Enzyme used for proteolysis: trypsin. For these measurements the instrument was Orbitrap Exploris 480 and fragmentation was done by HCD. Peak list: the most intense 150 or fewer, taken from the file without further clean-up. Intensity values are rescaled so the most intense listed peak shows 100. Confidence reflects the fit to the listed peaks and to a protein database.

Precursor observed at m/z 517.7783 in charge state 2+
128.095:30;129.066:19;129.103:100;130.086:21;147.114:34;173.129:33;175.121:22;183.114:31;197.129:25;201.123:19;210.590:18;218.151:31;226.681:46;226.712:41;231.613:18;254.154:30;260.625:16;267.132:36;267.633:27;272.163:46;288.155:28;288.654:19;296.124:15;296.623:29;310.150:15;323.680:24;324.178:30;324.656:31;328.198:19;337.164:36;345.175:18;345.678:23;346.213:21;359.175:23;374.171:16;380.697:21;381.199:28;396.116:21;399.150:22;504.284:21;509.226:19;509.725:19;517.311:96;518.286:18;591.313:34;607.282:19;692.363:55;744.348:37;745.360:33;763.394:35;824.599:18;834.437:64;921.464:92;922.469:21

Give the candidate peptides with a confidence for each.
ISAATSLSER
Reliability: secure, 99%

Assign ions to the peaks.
a2 173.13
y1 175.12
b2-H2O 183.11
b2 201.12
b3-H2O 254.15
b3 272.16
int SLS 288.16
y3-NH3 374.17
y4 504.28
y5 591.31
y6 692.36
y7 763.39
y8 834.44
y9 921.46
y9 iso1 922.47

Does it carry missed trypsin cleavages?
There are none.

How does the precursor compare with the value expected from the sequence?
The theoretical value, m/z 517.7775, yields a relative error of +1.6 ppm.